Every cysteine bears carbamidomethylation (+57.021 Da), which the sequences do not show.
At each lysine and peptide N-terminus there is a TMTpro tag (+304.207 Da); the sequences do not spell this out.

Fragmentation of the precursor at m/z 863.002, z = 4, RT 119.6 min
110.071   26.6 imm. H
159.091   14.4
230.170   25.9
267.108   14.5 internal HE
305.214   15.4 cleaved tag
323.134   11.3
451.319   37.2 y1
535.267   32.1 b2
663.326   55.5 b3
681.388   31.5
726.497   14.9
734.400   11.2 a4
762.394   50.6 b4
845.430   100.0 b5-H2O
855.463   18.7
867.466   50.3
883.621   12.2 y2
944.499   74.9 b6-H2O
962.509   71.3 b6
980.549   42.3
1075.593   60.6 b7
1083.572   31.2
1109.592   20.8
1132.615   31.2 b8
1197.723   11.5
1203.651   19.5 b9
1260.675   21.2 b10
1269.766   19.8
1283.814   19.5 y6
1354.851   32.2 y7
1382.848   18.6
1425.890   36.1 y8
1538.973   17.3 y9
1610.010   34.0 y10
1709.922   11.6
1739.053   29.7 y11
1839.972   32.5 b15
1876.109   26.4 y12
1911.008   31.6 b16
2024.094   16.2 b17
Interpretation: DDQVTVIGAGVTLHEALAAAESLKK
Posterior probability: 99%
Chemical formula: C134[13C]21H261N33[15N]6O47 | Intensity explained: 74% | Backbone bonds with an ion: 17 of 24 | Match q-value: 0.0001 | Taxon: Mus musculus | Measured neutral mass: 3447.979 Da

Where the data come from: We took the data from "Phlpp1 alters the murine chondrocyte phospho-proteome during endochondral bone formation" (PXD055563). Sample: Mus musculus. The peptides result from digestion with trypsin. Source instrument: Orbitrap Fusion Lumos.